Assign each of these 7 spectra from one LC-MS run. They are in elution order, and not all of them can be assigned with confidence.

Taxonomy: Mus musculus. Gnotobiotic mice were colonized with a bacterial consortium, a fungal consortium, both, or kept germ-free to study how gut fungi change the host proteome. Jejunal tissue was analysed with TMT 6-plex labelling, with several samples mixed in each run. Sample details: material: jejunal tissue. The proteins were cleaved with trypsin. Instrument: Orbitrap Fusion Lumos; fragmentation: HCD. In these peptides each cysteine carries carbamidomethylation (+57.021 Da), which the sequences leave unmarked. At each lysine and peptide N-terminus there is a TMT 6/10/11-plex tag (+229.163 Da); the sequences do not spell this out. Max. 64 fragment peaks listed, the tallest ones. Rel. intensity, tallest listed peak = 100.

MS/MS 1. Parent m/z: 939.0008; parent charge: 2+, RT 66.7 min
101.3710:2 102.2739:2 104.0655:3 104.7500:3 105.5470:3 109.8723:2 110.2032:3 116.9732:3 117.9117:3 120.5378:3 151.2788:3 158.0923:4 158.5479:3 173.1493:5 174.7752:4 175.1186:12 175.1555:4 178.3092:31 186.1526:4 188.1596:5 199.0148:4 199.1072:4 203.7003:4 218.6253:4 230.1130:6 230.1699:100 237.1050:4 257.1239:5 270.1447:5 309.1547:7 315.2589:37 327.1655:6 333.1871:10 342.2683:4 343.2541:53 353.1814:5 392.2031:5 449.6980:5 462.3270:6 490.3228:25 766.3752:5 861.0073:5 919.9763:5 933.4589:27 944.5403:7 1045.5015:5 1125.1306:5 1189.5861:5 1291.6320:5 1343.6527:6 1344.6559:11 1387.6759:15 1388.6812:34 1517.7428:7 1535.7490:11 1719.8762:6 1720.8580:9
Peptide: IFPTQQPATTTEASR
Match confidence: leaning
Not ruled out: none in contention
Measured neutral mass: 1875.987 Da
Peaks accounted for: 158.0923 is y1-NH3, 175.1186 is y1, 230.1699 is cleaved tag, 270.1447 is internal PAT, 309.1547 is internal PTQ-H2O, 315.2589 is a1, 327.1655 is internal PTQ, 333.1871 is y3, 343.2541 is b1, 462.3270 is a2, 490.3228 is b2, 933.4589 is y9, 944.5403 is b6, 1189.5861 is y11, 1387.6759 is y13

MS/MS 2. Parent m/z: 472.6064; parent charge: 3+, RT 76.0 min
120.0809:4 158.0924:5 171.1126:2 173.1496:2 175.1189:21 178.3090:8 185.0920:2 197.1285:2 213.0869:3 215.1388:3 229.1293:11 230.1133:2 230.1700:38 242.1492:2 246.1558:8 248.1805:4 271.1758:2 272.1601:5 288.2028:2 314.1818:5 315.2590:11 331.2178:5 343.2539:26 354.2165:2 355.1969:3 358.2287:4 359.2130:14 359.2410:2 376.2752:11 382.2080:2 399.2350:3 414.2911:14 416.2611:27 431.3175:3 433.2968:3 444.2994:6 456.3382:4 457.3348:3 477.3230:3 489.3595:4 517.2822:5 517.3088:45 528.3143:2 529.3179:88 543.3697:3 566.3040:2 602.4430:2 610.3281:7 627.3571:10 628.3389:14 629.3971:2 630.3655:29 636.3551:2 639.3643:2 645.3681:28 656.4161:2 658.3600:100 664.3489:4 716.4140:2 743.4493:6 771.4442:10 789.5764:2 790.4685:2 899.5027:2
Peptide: IADEIQTGLAR
Match confidence: confident
Not ruled out: none in contention
Elemental formula: C58[13C]4H107N16[15N]O20
Precursor error: -0.6 ppm
Cleavages seen: 10 of 10
Protein: Ornithine aminotransferase, mitochondrial (Oat, P29758)
Measured neutral mass: 1414.797 Da
Peaks accounted for: 158.0924 is y1-NH3, 171.1126 is internal GL, 175.1189 is y1, 229.1293 is y2-NH3, 230.1133 is internal QT, 230.1700 is cleaved tag, 242.1492 is internal IQ, 246.1558 is y2, 272.1601 is internal TGL, 314.1818 is y6-H2O++, 315.2590 is a1, 343.2539 is b1, 359.2410 is y3, 399.2350 is y4-NH3, 414.2911 is b2, 416.2611 is y4, 517.3088 is y5, 529.3179 is b3, 627.3571 is y6-H2O, 628.3389 is y6-NH3, 630.3655 is a4, 645.3681 is y6, 658.3600 is b4, 743.4493 is a5, 771.4442 is b5, 899.5027 is b6

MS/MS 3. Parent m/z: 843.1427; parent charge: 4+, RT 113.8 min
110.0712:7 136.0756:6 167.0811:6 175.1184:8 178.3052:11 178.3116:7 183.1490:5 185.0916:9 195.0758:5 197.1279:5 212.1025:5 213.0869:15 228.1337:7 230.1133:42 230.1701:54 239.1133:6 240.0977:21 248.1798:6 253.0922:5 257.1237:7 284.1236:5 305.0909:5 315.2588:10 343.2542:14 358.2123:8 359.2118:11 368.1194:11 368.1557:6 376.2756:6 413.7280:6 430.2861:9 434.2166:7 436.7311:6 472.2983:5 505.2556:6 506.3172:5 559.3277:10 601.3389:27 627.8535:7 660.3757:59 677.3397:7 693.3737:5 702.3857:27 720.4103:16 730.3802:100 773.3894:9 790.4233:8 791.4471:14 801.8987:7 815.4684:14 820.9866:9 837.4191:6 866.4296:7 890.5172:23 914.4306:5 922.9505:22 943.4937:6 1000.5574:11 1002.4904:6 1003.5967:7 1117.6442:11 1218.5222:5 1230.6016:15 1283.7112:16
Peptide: IYVDAVINHMCGAGNPAGTSSTCGSYLNPN
Match confidence: fairly confident
Not ruled out: none in contention
Elemental formula: C139[13C]4H222N39[15N]O48S3
Precursor error: -0.3 ppm
Cleavages seen: 14 of 29
Measured neutral mass: 3368.542 Da
Peaks accounted for: 110.0712 is imm H, 136.0756 is imm Y, 212.1025 is y2-H2O, 213.0869 is y2-NH3, 230.1133 is y2, 230.1701 is cleaved tag, 305.0909 is internal CGS, 315.2588 is a1, 343.2542 is b1, 506.3172 is b2, 627.8535 is b9++, 693.3737 is b10++, 720.4103 is b4, 773.3894 is b11++, 791.4471 is b5, 801.8987 is b12++, 837.4191 is b13++, 890.5172 is b6, 914.4306 is b15-NH3++, 922.9505 is b15++, 1003.5967 is b7, 1117.6442 is b8

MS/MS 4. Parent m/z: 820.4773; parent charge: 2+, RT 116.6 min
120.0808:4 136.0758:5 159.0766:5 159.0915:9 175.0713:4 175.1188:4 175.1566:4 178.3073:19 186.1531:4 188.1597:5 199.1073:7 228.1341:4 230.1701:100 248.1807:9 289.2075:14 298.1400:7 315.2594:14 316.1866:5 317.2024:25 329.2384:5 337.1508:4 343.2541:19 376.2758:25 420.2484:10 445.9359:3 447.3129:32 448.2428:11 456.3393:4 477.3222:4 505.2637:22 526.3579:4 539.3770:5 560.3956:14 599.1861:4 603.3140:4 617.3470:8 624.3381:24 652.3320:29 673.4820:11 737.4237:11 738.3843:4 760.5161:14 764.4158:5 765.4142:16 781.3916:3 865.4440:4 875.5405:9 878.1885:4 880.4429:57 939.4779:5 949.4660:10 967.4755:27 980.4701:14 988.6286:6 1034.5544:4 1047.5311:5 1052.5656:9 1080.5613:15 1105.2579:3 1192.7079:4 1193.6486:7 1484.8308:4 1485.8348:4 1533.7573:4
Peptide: SMGFIDSIIAK
Match confidence: confident
Not ruled out: none in contention
Elemental formula: C69[13C]8H128N14[15N]2O20S
Precursor error: -1.2 ppm
Cleavages seen: 10 of 10
Protein: ATP-binding cassette sub-family D member 3 (Abcd3, P55096)
Measured neutral mass: 1638.940 Da
Peaks accounted for: 120.0808 is imm F, 230.1701 is cleaved tag, 289.2075 is a1, 317.2024 is b1, 376.2758 is y1, 420.2484 is a2, 447.3129 is y2, 448.2428 is b2, 505.2637 is b3, 560.3956 is y3, 624.3381 is a4, 652.3320 is b4, 673.4820 is y4, 737.4237 is a5, 760.5161 is y5, 765.4142 is b5, 875.5405 is y6, 880.4429 is b6, 939.4779 is a7, 949.4660 is b7-H2O, 967.4755 is b7, 988.6286 is y7, 1052.5656 is a8, 1080.5613 is b8, 1192.7079 is y9, 1193.6486 is b9

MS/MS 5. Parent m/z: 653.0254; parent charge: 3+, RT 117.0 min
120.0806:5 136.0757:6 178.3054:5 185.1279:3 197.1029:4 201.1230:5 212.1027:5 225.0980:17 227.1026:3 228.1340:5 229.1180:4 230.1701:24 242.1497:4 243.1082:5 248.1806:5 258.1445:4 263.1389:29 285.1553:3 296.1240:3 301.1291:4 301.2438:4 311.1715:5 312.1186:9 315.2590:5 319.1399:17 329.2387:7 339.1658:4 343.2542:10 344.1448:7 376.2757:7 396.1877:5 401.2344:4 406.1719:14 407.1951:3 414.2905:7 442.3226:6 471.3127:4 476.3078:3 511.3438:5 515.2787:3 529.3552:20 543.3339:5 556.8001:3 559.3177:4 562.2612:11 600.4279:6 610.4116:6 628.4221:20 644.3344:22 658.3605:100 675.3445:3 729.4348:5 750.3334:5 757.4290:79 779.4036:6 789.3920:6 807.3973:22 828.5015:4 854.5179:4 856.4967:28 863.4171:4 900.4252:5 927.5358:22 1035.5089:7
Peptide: IAEDVVALQNLGVSHY
Match confidence: confident
Not ruled out: none in contention
Elemental formula: C85[13C]4H142N21[15N]O27
Precursor error: +1.2 ppm
Cleavages seen: 12 of 15
Protein: Lactase/phlorizin hydrolase (Lct, F8VPT3)
Measured neutral mass: 1956.054 Da
Peaks accounted for: 136.0757 is imm Y, 185.1279 is internal AL, 197.1029 is internal SH-CO, 225.0980 is internal SH, 228.1340 is internal NL, 230.1701 is cleaved tag, 242.1497 is internal LQ, 243.1082 is internal QN, 285.1553 is internal NLG, 301.1291 is y2-H2O, 315.2590 is a1, 319.1399 is y2, 343.2542 is b1, 344.1448 is internal EDV, 406.1719 is y3, 414.2905 is b2, 543.3339 is b3, 562.2612 is y5, 658.3605 is b4, 675.3445 is y6, 729.4348 is a5, 757.4290 is b5, 789.3920 is y7, 828.5015 is a6, 856.4967 is b6, 900.4252 is y8-NH3, 927.5358 is b7

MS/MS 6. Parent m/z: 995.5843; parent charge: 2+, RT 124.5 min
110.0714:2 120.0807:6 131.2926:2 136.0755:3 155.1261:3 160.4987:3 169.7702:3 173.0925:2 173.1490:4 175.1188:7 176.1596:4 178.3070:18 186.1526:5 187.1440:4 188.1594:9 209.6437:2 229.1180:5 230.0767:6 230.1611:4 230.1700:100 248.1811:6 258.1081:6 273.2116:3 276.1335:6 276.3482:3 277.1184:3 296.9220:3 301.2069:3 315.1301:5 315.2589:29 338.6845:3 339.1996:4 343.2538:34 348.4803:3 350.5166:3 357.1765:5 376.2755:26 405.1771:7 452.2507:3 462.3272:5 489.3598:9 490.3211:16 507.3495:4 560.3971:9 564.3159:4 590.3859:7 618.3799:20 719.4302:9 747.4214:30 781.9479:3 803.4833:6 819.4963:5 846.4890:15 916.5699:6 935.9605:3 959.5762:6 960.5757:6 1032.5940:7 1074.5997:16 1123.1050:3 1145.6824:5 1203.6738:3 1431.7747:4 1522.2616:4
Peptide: IFQEVIDLGGEAIK
Match confidence: confident
Not ruled out: none in contention
Elemental formula: C86[13C]8H154N18[15N]2O26
Precursor error: -0.6 ppm
Cleavages seen: 11 of 13
Measured neutral mass: 1989.154 Da
Peaks accounted for: 120.0807 is imm F, 229.1180 is internal EV, 230.1700 is cleaved tag, 258.1081 is internal QE, 276.1335 is internal FQ, 315.1301 is internal GGEA, 315.2589 is a1, 343.2538 is b1, 357.1765 is internal QEV, 376.2755 is y1, 405.1771 is internal FQE, 462.3272 is a2, 489.3598 is y2, 490.3211 is b2, 560.3971 is y3, 590.3859 is a3, 618.3799 is b3, 719.4302 is a4, 747.4214 is b4, 803.4833 is y6, 846.4890 is b5, 916.5699 is y7, 959.5762 is b6, 960.5757 is b6 isotope, 1074.5997 is b7

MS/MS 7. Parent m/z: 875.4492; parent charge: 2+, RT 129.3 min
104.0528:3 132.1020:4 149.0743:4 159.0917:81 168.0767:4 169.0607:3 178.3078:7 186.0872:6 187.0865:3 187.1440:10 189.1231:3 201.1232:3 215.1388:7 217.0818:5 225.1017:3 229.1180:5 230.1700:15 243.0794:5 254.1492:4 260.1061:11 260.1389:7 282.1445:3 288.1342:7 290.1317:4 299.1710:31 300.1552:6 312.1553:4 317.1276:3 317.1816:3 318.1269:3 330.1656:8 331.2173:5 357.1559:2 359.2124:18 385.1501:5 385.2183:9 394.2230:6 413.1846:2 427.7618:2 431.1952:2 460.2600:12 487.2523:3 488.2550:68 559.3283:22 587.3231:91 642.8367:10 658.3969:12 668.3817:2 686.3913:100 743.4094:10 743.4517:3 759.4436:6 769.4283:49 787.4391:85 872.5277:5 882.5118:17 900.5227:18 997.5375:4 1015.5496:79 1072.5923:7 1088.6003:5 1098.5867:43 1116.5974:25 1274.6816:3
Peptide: EEVVTIDTWMQGL
Match confidence: confident
Not ruled out: none in contention
Elemental formula: C75[13C]4H125N16[15N]O25S
Precursor error: -1.1 ppm
Cleavages seen: 11 of 12
Measured neutral mass: 1748.884 Da
Peaks accounted for: 104.0528 is imm M, 132.1020 is y1, 159.0917 is imm W, 186.0872 is internal QG, 187.1440 is internal TI-CO, 189.1231 is y2, 201.1232 is internal VT, 215.1388 is internal TI, 217.0818 is internal DT, 229.1180 is internal EV, 230.1700 is cleaved tag, 260.1061 is internal MQ, 260.1389 is internal TW-CO, 288.1342 is internal TW, 290.1317 is internal WM-CO, 299.1710 is y3-H2O, 300.1552 is y3-NH3, 312.1553 is internal TID-H2O, 317.1276 is internal MQG, 317.1816 is y3, 318.1269 is internal WM, 330.1656 is internal TID, 331.2173 is a1, 359.2124 is b1, 431.1952 is y4-NH3, 460.2600 is a2, 488.2550 is b2, 559.3283 is a3, 587.3231 is b3, 658.3969 is a4, 668.3817 is b4-H2O, 686.3913 is b4, 759.4436 is a5, 769.4283 is b5-H2O, 787.4391 is b5, 872.5277 is a6, 882.5118 is b6-H2O, 900.5227 is b6, 997.5375 is b7-H2O, 1015.5496 is b7, 1088.6003 is a8, 1098.5867 is b8-H2O, 1116.5974 is b8